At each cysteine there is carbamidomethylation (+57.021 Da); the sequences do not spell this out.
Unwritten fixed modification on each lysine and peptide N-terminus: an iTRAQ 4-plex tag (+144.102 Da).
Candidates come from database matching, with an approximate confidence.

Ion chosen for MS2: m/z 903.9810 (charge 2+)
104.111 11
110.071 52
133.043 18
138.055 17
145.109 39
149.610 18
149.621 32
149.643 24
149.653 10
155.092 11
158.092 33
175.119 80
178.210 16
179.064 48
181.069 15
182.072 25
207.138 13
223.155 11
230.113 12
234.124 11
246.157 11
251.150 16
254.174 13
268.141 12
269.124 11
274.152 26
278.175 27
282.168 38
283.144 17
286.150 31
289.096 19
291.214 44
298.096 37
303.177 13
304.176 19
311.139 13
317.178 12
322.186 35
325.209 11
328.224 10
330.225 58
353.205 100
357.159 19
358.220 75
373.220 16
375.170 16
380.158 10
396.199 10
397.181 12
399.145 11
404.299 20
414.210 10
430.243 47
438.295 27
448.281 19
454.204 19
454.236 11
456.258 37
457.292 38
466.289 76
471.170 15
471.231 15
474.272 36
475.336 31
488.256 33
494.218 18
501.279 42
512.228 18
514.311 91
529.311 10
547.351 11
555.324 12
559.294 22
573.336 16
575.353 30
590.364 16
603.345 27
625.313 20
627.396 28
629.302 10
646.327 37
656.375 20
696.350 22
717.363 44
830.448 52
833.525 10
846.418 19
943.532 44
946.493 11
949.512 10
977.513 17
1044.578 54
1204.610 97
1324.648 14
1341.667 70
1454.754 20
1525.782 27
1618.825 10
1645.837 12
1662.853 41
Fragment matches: b(2) = 353.205, y(11) = 1204.610, y(1) = 175.119, b(3) = 466.289, y(12) = 1341.667, y(10) = 1044.578, y(8) = 830.448, imm. H = 110.071, y(9) = 943.532, y(7) = 717.363, cleaved tag = 145.109, b(1) = 282.168, int. HC = 298.096, y(6) = 646.327, int. ALH = 322.186, y(1)-NH3 = 158.092, y(4) = 488.256, y(2)-NH3 = 286.150, a(4) = 575.353, a(3) = 438.295, y(14) = 1525.782, b(4) = 603.345, y(5) = 559.294, y(13) = 1454.754, b(6)-H2O = 846.418, b(3)-H2O = 448.281, int. CTI-H2O = 357.159, int. LHCT = 512.228, imm. C(cam) = 133.043, b(7) = 977.513, int. CTI = 375.170, int. LH = 251.150, y(4)-NH3 = 471.231, y(12)-NH3 = 1324.648, a(1) = 254.174, y(2) = 303.177, int. ASA = 230.113, a(2) = 325.209, int. HCT = 399.145, int. LH-CO = 223.155, y(3)-NH3 = 414.210, a(7) = 949.512, y(6)-NH3 = 629.302, int. TIL = 328.224
Sequences that fit:
1. HALHCTILASAGQQR | almost certain
Formula: C73[13C]3H127N26[15N]O22S
Precursor error: +1.9 ppm
Explained intensity: 52%
Backbone bonds with an ion: 13 of 14
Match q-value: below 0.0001
Taxon: Mus musculus
Precursor neutral mass: 1805.947 Da
Stretches of unproven order: G12-Q13

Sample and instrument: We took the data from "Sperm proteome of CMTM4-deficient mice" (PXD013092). The biological source of the sample is Mus musculus. Sample conditions: material: sperm; itraq mix: Cmtm4 knockout and wild type. Protease for the digest: trypsin. Instrument: Q Exactive.